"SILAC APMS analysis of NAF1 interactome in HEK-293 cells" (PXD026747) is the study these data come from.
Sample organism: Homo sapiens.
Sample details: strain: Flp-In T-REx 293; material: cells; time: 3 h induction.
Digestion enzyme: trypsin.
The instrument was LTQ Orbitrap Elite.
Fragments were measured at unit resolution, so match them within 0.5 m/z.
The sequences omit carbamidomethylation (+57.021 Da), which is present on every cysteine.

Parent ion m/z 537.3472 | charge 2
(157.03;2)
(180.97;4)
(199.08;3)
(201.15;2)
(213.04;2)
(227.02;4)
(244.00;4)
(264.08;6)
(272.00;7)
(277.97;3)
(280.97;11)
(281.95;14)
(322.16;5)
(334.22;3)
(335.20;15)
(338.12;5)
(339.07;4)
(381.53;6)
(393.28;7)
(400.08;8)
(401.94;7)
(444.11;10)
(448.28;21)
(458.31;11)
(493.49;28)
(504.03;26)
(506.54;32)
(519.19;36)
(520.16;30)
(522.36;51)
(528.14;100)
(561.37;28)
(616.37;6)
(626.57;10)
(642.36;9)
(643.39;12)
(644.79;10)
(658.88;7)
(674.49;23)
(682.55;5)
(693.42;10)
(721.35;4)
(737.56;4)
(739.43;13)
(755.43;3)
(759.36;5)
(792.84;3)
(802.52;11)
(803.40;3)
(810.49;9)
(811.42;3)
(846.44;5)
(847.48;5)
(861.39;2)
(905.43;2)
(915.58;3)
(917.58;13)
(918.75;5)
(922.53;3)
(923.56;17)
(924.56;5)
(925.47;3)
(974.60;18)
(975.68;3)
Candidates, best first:
#1 VGDQILLAIK(+4): 99%
Modifications: a SILAC label on K10 | Chemical formula: C49H84[2H]4N12O14 | Calculated monoisotopic mass: 1072.6794 Da | Matched intensity: 44% | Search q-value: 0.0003 | Protein: Large ribosomal subunit protein uL14m (MRPL14, Q6P1L8) | Stretches of unproven order: none
Fragment annotation:
* 264.08 = y2
* 335.20 = y3
* 448.28 = y4
* 561.37 = y5
* 674.49 = y6
* 802.52 = y7
* 401.94 = y7^2+
* 917.58 = y8
* 974.60 = y9
* 157.03 = b2
* 272.00 = b3
* 400.08 = b4
* 739.43 = b7
* 810.49 = b8
* 923.56 = b9
* 721.35 = b7-H2O
* 905.43 = b9-H2O
* 528.14 = parent-H2O^2+
* 803.40 = y7 13C
* 811.42 = b8 13C
* 918.75 = y8 13C
* 924.56 = b9 13C
* 975.68 = y9 13C